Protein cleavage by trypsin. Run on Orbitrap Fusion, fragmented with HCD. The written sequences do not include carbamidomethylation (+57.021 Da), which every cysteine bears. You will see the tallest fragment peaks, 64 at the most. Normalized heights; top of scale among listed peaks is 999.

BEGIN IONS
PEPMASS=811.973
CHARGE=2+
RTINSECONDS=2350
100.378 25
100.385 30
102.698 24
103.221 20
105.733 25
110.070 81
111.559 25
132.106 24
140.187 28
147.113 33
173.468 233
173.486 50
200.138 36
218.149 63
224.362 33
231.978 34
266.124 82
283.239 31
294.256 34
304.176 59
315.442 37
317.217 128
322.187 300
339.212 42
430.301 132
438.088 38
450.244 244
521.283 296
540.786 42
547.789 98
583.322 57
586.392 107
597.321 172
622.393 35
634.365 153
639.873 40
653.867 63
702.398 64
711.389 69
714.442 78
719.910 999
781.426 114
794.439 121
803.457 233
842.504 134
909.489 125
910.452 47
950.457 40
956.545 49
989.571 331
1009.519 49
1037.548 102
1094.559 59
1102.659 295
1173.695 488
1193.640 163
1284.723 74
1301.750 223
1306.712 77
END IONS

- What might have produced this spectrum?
  AIHQALFQQGVLVAK
P(correct): 99%

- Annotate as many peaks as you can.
  110.070 immonium H | 147.113 y1 | 200.138 y2-H2O | 218.149 y2 | 266.124 int HQ | 304.176 b3-H2O | 317.217 y3 | 322.187 b3 | 430.301 y4 | 450.244 b4 | 521.283 b5 | 547.789 b10++ | 586.392 y6 | 597.321 b11++ | 634.365 b6 | 653.867 b12++ | 711.389 y13-NH3++ | 714.442 y7 | 719.910 y13++ | 781.426 b7 | 803.457 p-NH3++ | 842.504 y8 | 909.489 b8 | 989.571 y9 | 1037.548 b9 | 1094.559 b10 | 1102.659 y10 | 1173.695 y11 | 1193.640 b11 | 1284.723 y12-NH3 | 1301.750 y12 | 1306.712 b12

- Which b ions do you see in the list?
  b3, b4, b5, b6, b7, b8, b9, b10, b11 and b12.